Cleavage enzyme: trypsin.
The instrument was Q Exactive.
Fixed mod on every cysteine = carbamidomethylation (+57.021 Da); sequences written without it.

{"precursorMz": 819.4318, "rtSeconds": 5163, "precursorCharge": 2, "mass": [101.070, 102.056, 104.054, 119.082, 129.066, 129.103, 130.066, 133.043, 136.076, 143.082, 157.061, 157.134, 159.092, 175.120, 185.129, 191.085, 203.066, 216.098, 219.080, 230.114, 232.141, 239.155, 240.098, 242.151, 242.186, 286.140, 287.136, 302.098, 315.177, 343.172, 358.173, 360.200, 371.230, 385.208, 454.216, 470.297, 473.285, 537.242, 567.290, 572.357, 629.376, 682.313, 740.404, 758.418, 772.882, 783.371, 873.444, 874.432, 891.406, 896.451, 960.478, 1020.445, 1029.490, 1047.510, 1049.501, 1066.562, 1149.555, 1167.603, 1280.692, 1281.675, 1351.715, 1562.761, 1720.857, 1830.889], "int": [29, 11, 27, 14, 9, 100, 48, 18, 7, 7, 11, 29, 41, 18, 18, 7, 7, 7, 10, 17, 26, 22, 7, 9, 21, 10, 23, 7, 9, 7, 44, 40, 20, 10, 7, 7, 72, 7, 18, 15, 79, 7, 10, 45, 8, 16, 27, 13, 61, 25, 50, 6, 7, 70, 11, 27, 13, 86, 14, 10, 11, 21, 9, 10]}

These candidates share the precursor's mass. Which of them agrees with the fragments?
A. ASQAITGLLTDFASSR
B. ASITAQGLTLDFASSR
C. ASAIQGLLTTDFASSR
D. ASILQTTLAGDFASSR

Answer: A

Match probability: 0.99
Matched peaks:
  175.120 y1
  287.136 b3
  358.173 b4
  567.290 y5
  682.313 y6
  740.404 y14^2+
  783.371 y7
  896.451 y8
  1066.562 y10
  1167.603 y11
  1280.692 y12
  1351.715 y13
Likely also present: LKEVSVDKFENEGSWTCSMSSDEGVIQGR/4 at m/z 819.38, with y2 232.141, b2 242.186, y3 360.200, b3 371.230, b4 470.297, y4 473.285, y5 572.357, y6 629.376, y7 758.418, y8 873.444, y9 960.478, y10 1047.510